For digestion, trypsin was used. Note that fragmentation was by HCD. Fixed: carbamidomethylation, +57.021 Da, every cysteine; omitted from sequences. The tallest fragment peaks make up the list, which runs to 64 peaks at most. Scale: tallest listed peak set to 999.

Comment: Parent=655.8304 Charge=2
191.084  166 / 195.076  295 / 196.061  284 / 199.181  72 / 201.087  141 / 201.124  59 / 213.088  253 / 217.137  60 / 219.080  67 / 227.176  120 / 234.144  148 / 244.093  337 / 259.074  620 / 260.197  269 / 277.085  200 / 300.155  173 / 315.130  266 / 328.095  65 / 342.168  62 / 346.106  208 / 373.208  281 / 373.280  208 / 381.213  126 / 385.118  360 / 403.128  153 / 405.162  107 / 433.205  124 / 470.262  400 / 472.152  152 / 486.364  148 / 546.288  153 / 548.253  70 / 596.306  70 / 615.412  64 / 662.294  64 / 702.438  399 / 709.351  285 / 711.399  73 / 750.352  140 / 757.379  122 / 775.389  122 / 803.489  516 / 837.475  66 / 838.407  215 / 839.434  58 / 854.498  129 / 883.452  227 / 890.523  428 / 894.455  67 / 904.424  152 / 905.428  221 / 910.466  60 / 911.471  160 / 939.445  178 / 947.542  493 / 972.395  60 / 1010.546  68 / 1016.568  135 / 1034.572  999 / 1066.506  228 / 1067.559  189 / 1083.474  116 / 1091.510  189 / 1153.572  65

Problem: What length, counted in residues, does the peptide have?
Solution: The peptide is 12 residues long.

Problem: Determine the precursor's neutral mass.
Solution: From (m/z − 1.00728) × 2 we get 1309.646 Da.

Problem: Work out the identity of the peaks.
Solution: y(2) = 260.197 | y(3) = 373.280 | y(4) = 486.364 | y(5) = 615.412 | y(6) = 702.438 | y(7) = 803.489 | y(8) = 890.523 | y(9) = 947.542 | y(10) = 1034.572 | b(2) = 277.085 | y(10)-H2O = 1016.568 | b(2)-CH4SO = 213.088 | b(2)-H2O = 259.074 | b(3)-H2O = 346.106 | b(4)-H2O = 403.128 | int(STSE) = 405.162

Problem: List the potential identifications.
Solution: EM[+15.9949]SGSTSELLIK
Estimated confidence: 99%

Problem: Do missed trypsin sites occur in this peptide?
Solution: None.